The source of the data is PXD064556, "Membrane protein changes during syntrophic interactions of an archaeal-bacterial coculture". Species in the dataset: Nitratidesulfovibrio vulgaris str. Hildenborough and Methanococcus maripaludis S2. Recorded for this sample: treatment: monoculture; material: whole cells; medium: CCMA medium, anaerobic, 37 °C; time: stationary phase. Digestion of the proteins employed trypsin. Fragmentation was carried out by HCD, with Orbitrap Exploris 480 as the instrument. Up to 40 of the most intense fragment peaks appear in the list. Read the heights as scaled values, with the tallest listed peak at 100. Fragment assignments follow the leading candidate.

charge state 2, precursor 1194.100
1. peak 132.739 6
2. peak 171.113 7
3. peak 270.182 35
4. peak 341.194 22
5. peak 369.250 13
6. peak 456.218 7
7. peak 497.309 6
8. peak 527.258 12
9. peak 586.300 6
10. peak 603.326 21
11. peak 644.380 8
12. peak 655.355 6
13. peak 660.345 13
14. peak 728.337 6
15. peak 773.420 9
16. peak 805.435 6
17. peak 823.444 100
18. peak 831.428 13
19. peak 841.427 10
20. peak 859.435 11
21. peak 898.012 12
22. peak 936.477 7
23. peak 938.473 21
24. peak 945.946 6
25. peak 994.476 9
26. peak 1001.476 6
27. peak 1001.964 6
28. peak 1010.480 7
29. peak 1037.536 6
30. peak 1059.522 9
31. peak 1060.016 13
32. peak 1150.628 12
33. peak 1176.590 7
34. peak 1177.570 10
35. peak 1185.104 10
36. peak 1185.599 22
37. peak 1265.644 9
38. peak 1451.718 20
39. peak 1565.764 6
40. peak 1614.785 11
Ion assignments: 171.113 -> b2; 270.182 -> b3; 341.194 -> y3; 369.250 -> b4; 456.218 -> y4; 497.309 -> b5; 527.258 -> y5; 644.380 -> b6; 655.355 -> y6; 773.420 -> b7; 805.435 -> y8-H2O; 823.444 -> y8; 936.477 -> b8; 938.473 -> y9; 945.946 -> y17++; 1001.476 -> y18-NH3++; 1037.536 -> y10; 1059.522 -> y19++; 1060.016 -> y19++ 13C; 1150.628 -> y11; 1185.104 -> precursor-H2O++; 1185.599 -> precursor-NH3++; 1265.644 -> y12; 1451.718 -> y14; 1614.785 -> y15
Interpretation: GLVVQFEYGEDLVDPAKADHGK (99%)
Theoretical neutral mass: 2386.1805 Da
Cleavages seen: 16 of 21
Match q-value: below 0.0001
From protein: DNA-directed RNA polymerase subunit Rpo1N (rpoA1, Q6LXI8)
Position in protein: 851-872